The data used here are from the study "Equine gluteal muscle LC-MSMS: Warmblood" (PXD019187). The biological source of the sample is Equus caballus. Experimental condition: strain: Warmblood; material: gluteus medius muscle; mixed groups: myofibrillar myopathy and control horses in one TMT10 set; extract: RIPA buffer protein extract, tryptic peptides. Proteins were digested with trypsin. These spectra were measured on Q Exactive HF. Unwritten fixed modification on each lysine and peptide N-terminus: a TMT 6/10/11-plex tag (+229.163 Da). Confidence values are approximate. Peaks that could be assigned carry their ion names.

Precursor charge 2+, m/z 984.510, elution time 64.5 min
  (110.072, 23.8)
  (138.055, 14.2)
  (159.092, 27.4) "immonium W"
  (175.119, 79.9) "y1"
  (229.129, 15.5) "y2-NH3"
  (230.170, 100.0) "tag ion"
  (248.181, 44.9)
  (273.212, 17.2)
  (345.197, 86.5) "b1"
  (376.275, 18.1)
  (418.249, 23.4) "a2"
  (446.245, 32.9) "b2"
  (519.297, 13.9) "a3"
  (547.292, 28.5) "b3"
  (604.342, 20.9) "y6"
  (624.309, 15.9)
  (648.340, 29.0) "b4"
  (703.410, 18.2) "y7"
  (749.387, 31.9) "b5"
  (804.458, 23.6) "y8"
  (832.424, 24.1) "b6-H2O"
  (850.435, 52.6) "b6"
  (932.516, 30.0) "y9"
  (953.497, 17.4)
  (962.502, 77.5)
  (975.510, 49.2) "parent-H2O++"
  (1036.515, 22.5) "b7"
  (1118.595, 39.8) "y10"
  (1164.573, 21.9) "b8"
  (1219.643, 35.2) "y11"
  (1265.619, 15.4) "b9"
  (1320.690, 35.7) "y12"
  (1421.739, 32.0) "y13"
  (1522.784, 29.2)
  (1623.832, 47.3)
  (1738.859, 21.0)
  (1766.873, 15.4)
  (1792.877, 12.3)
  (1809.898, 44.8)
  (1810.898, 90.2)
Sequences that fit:
- DTTTTTWQTVSATVAR (confident)
Formula: C81[13C]4H139N22[15N]O30
Calculated monoisotopic mass: 1967.0163 Da
Explained intensity: 65%
Bond coverage: 11 of 15
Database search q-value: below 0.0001
Protein: Titin (TTN, A0A5F5PKC5)
Protein positions: 25336-25351
Organism: Equus caballus
Residues the ladder does not order: S11-A15